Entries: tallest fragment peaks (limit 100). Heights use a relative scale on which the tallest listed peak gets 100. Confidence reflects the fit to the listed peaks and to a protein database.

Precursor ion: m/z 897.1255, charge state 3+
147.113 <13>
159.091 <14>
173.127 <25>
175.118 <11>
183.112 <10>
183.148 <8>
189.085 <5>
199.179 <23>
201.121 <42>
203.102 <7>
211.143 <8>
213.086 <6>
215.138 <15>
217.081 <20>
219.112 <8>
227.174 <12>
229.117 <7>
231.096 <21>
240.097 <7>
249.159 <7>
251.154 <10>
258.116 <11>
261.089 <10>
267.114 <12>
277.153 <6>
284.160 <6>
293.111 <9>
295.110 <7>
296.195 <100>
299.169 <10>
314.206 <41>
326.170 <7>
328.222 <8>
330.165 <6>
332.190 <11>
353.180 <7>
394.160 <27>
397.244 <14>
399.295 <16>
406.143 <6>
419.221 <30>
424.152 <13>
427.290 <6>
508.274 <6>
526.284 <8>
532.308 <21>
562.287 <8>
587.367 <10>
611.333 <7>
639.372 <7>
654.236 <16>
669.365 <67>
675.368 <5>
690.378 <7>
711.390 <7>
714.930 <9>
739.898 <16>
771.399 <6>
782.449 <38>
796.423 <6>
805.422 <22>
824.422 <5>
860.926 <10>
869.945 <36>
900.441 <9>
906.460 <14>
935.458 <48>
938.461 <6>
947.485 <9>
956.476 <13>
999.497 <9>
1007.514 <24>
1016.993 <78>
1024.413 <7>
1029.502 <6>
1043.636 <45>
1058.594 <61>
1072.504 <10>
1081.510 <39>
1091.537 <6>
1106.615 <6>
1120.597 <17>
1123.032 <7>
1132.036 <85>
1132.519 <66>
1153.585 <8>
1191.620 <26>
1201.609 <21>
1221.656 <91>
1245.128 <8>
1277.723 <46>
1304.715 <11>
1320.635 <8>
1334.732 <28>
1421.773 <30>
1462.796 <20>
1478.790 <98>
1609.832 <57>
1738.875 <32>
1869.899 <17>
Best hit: LSLITEYMEMGSLYYLLHLSGQK
Confidence: very strong, 99%
Mods: none | Monoisotopic mass: 2688.3543 Da | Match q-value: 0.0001 | Order not shown by the fragments: L1-S2, Y15-L16, G21-Q22
Ions assigned:
y1 147.113
a2 173.127
b2-H2O 183.112
int LI-CO 199.179
b2 201.121
int TE-CO 203.102
int TE-H2O 213.086
int IT 215.138
int LI 227.174
int TE 231.096
int LY-CO 249.159
int ME 261.089
int YM-CO 267.114
int LY 277.153
int EY 293.111
int YM 295.110
b3-H2O 296.195
b3 314.206
int LIT 328.222
y3 332.190
int TEY 394.160
a4 399.295
int EYM-H2O 406.143
y4 419.221
int EYM 424.152
b4 427.290
y5 532.308
y10(2+) 611.333
b6-H2O 639.372
y6 669.365
y12(2+) 711.390
y13(2+) 739.898
y7 782.449
y14-H2O(2+) 796.423
y14(2+) 805.422
y15-H2O(2+) 860.926
y15(2+) 869.945
y16(2+) 935.458
y17(2+) 1016.993
y9 1058.594
y18-H2O(2+) 1072.504
y18(2+) 1081.510
y19-H2O(2+) 1123.032
y19(2+) 1132.036
y10 1221.656
y21(2+) 1245.128
y11 1334.732
y12 1421.773
y13 1478.790
y14 1609.832
y15 1738.875
y16 1869.899

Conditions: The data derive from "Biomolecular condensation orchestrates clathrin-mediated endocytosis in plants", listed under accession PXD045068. The sample derives from Arabidopsis thaliana. The proteins had been digested by trypsin. What were the spectra measured on? Q Exactive.